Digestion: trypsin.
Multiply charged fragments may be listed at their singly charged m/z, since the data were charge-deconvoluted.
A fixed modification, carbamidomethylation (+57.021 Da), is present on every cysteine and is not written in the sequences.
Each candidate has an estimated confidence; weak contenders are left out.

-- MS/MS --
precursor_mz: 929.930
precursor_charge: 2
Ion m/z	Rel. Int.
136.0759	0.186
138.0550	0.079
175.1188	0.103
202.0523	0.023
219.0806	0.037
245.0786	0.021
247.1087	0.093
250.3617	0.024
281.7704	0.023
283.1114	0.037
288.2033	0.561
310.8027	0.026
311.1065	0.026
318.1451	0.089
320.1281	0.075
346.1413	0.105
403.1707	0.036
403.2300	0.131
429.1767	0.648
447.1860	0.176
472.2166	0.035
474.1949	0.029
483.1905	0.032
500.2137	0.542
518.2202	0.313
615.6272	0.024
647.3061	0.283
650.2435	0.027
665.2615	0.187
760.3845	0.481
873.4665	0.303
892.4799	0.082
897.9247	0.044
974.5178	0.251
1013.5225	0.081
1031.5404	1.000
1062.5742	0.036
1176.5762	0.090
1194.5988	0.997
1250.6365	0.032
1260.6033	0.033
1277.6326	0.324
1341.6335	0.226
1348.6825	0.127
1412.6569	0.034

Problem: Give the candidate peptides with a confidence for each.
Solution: [-17.0265]-QAYTAM[+15.9949]YGTLLEDDLR (prob. 0.99)

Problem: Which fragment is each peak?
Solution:
136.0759	Y immonium
175.1188	y1
219.0806	internal AM[+15.9949]
245.0786	internal ED
283.1114	internal M[+15.9949]Y-28
288.2033	y2
311.1065	internal M[+15.9949]Y
318.1451	a3
320.1281	internal TAM[+15.9949]
346.1413	b3
403.2300	y3
429.1767	b4-18
447.1860	b4
483.1905	internal YTAM[+15.9949]
500.2137	b5-18
518.2202	b5
647.3061	y5
665.2615	b6
760.3845	y6
873.4665	y7
897.9247	precursor-64(2+)
974.5178	y8
1013.5225	y9-18
1031.5404	y9
1176.5762	y10-18
1194.5988	y10
1277.6326	y11-64
1341.6335	y11
1348.6825	y12-64
1412.6569	y12